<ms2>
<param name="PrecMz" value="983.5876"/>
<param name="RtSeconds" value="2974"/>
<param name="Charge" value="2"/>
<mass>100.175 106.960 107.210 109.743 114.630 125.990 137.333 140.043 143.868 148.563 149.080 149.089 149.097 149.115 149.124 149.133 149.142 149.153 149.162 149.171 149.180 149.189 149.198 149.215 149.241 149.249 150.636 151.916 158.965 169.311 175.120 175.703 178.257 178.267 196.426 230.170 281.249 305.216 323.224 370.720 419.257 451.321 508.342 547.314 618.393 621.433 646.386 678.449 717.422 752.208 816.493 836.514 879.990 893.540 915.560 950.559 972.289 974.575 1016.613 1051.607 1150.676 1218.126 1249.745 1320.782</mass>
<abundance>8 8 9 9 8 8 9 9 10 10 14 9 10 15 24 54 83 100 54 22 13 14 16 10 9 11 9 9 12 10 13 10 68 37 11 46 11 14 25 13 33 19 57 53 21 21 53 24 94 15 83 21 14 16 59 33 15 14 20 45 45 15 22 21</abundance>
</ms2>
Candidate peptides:
1) (tmtpro)-NQVAVVTGGGTGIGK(tmtpro) (near certain)
Monoisotopic mass: 1965.1504 Da; Precursor mass error: +5.2 ppm; Share of listed intensity explained: 45%; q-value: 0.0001; Protein: Peroxisomal trans-2-enoyl-CoA reductase (Pecr, Q99MZ7); Location: 18-32
Matched peaks: 305.216 is intact tag, 419.257 is b1, 451.321 is y1, 508.342 is y2, 547.314 is b2, 618.393 is a3, 646.386 is b3, 678.449 is y4, 717.422 is b4, 816.493 is b5, 836.514 is y6, 893.540 is y7, 915.560 is b6, 950.559 is y8, 974.575 is prec-H2O++, 1016.613 is b7, 1051.607 is y9, 1150.676 is y10, 1249.745 is y11, 1320.782 is y12

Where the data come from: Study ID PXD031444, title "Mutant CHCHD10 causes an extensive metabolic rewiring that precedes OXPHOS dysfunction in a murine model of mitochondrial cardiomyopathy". The origin of the sample is Mus musculus. The sample: material: heart. Protease used: trypsin. These are HCD spectra acquired on Orbitrap Fusion Lumos.